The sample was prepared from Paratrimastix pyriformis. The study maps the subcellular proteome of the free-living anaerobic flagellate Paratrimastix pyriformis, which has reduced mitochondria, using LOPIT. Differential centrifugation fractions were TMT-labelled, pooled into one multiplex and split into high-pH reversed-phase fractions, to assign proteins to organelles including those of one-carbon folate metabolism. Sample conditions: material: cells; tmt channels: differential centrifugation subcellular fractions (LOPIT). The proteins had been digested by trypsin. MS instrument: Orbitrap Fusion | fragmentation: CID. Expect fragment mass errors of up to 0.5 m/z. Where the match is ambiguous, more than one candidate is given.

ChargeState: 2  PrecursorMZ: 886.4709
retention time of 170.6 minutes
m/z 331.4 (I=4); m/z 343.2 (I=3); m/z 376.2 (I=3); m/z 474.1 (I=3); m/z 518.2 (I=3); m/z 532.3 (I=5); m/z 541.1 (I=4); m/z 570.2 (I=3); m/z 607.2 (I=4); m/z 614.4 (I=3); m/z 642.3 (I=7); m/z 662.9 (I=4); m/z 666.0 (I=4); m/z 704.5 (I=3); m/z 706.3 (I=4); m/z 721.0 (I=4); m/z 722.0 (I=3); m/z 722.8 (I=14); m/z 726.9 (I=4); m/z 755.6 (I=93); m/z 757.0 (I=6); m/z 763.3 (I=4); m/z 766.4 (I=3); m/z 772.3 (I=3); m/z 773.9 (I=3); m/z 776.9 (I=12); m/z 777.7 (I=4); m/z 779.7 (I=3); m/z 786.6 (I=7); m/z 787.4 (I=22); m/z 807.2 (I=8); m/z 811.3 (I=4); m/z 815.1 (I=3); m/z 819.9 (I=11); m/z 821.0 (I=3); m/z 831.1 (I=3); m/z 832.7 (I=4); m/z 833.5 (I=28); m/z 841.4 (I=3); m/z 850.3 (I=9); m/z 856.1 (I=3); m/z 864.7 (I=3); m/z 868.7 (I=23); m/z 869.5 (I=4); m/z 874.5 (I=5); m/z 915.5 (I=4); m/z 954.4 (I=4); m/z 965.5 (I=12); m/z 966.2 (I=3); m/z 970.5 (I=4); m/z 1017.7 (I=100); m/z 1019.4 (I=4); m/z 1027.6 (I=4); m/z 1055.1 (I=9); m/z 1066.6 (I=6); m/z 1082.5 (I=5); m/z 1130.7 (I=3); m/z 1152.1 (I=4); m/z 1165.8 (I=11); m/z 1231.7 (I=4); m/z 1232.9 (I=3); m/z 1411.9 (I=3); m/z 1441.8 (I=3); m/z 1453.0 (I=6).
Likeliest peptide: [TMT6plex]-TPLTIPLTVDGDWD
Match probability: 0.99
Modified residues: a TMT 6/10/11-plex tag on the N-terminus
Formula: C78[13C]4H127N16[15N]O26
Theoretical neutral mass: 1770.9243 Da
Explained intensity: 49%
Protein match: Tenascin (PAPYR_951, A0ABQ8UT77)
Neutral mass: 1770.927 Da
Order taken from the database: P2-L3, P6-L7, D10-D12, W13-D14
Fragment assignments:
* 1017.7 = y9
* 755.6 = b5
* 965.5 = b7
* 1165.8 = b9
* 807.2 = y7
* 642.3 = b4
* 1453.0 = b12
* 1066.6 = b8
* 607.2 = y5
* 706.3 = y6
* 1231.7 = y11
* 331.4 = b1
* 1441.8 = y13
* 474.1 = y4-H2O
* 614.4 = a4
* 1232.9 = y11 isotope